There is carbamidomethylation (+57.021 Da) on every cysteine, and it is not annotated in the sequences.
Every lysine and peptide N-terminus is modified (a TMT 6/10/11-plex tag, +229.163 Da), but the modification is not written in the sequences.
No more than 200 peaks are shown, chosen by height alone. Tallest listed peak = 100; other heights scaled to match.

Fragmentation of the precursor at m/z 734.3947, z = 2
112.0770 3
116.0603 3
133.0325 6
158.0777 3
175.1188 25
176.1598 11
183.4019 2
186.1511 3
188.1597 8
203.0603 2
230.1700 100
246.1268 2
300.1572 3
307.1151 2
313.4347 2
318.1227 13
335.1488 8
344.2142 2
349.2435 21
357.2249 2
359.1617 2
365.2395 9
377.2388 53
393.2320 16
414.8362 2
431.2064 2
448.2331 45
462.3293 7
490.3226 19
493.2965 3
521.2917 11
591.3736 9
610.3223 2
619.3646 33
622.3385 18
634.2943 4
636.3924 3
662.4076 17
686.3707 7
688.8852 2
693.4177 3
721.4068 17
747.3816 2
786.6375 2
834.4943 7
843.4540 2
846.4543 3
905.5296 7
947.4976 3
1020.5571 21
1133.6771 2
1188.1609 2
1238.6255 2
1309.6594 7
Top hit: YQTVIADICR (almost certain)
Modifications: only the fixed ones
Calculated mass: 1466.7754 Da
Bonds covered: 9 of 9
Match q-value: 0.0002
Protein's organism: Homo sapiens
Neutral mass: 1466.775 Da
Stretches of unproven order: none
Identified fragments:
175.1188 y1
230.1700 tag ion
300.1572 int IAD
318.1227 y2-17
335.1488 y2
365.2395 a1
393.2320 b1
431.2064 y3-17
448.2331 y3
493.2965 a2
521.2917 b2
622.3385 b3
634.2943 y5
693.4177 a4
721.4068 b4
747.3816 y6
834.4943 b5
846.4543 y7
905.5296 b6
947.4976 y8
1020.5571 b7

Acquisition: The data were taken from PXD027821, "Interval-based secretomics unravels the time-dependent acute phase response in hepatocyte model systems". Sample: Homo sapiens. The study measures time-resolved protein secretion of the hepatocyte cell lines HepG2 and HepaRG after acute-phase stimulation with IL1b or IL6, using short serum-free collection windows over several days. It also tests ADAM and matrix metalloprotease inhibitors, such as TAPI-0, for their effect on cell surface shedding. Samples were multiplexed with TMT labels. Conditions of this sample: material: secretome (cell culture supernatant). Protein cleavage by trypsin. Acquisition was done on Q Exactive.